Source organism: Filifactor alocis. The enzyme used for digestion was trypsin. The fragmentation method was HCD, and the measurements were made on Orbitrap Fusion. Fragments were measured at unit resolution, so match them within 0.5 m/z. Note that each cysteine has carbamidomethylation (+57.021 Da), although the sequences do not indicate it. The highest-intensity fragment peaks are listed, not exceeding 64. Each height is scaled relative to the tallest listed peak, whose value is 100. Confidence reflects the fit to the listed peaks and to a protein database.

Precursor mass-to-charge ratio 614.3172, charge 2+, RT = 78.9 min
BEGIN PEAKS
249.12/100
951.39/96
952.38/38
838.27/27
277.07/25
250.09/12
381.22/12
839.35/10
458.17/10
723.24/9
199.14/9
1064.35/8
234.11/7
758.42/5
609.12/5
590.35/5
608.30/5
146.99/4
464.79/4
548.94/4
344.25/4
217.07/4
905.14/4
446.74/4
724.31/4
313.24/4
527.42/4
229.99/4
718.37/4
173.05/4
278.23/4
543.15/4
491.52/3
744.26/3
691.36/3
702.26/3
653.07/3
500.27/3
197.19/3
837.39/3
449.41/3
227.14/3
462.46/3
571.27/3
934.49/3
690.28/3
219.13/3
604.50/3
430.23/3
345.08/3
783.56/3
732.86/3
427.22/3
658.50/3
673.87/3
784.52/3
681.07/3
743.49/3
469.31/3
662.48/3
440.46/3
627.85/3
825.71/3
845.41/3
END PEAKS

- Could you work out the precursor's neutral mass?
  A neutral mass of 1226.620 Da follows from (m/z − 1.00728) × 2.

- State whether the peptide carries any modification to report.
  No, none.

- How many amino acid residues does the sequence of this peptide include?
  10 residues long.

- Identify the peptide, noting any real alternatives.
  YILDDNLFSK (99%)

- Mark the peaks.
  y1 (146.99) | y2-NH3 (217.07) | y2 (234.11) | a2 (249.12) | b2 (277.07) | y3 (381.22) | y5 (608.30) | y6 (723.24) | y6 isotope (724.31) | y7 (838.27) | y7 isotope (839.35) | y8 (951.39) | y8 isotope (952.38) | y9 or b9-NH3 (1064.35)

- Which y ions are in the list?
  y1, y2, y3, y5, y6, y7 and y8.